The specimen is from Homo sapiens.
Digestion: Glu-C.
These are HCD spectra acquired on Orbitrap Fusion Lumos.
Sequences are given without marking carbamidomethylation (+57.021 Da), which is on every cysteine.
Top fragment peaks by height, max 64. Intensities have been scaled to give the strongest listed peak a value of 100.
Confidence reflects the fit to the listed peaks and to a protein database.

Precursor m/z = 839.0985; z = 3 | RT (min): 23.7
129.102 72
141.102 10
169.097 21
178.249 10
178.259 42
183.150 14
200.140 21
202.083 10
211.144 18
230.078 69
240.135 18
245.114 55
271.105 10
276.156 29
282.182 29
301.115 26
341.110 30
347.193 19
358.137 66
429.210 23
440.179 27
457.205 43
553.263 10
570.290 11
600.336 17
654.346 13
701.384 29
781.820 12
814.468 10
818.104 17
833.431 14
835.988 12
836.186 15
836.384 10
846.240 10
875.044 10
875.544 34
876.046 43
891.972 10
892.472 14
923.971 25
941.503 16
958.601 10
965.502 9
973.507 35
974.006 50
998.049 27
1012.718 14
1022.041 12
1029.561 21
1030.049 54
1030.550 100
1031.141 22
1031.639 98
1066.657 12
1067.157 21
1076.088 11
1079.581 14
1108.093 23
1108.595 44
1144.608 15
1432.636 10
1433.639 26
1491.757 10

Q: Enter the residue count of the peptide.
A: Residues: 25.

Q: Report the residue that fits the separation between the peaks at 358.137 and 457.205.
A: The distance between the peaks is 99.068, which fits the residue mass of valine (V), 99.068.

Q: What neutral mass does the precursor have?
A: The m/z less the proton mass (1.00728), all multiplied by 3, is 2514.274 Da.

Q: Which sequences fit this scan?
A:
* DNAGVIVNNKGEM[Oxidation]KGSAITGPVAKE - 0.99

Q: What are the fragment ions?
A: 1030.550: y20^2 13C, 230.078: b2, 358.137: b4, 1030.049: y20^2, 974.006: y19^2 13C, 1108.595: y22^2 13C, 457.205: b5, 973.507: y19^2, 341.110: b4-NH3, 276.156: y2, 701.384: y7, 998.049: y20-CH4SO^2, 440.179: b5-NH3, 301.115: b3, 923.971: y18^2, 429.210: a5, 1108.093: y22^2, 1029.561: y11, 347.193: y3, 600.336: y6, 941.503: y19-CH4SO^2, 1079.581: y21^2, 833.431: parent-NH3^3, 892.472: y18-CH4SO^2 13C, 1076.088: y22-CH4SO^2, 570.290: b6, 553.263: b6-NH3, 202.083: a2, 891.972: y18-CH4SO^2, 814.468: y8

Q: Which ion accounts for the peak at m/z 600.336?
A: m/z 600.336 corresponds to y6, i.e. the last 6 residues (GPVAKE), charge 1+.